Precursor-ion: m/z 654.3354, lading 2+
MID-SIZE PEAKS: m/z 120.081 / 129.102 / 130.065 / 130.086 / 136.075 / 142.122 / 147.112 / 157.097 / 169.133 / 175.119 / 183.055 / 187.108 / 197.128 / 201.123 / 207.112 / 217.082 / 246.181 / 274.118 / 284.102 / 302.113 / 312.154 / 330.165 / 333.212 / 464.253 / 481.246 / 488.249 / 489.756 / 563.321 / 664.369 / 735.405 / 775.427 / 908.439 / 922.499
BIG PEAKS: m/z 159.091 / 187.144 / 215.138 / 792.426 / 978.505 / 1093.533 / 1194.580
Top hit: ITDWGATVMSVK (99%)
Modified residues: none
Monoisotopic mass: 1306.6591 Da
Intensity explained: 83%
Bond coverage: 11 of 11
Measured neutral mass: 1306.656 Da
Fragment ions: y8 = 792.426; a2 = 187.144; y10 = 1093.533; b2 = 215.138; y9 = 978.505; imm(W) = 159.091; y11 = 1194.580; b3 = 330.165; b3-H2O = 312.154; int DW-CO = 274.118; y6 = 664.369; y4 = 464.253; y7 = 735.405; y3 = 333.212; b2-H2O = 197.128; y1 = 147.112; y1-H2O = 129.102; y5 = 563.321; y9-NH3(2+) = 481.246; int DW = 302.113; int SV = 187.108; y1-NH3 = 130.086; int TD = 217.082; int TV = 201.123; y2 = 246.181; y9(2+) = 489.756

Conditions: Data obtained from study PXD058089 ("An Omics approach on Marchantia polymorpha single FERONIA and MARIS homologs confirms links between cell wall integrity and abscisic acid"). The sample is from Marchantia polymorpha. Sample details: run type: fraction series; material: thallus with rhizoids; pooled conditions: Tak-1, Tak-2, Mpfer-1, Mpmri-1; extract: strong cation exchange fractionation; fraction: SCX fraction 7. Digestion protease: trypsin. Spectra from Q Exactive Plus, fragmentation method HCD.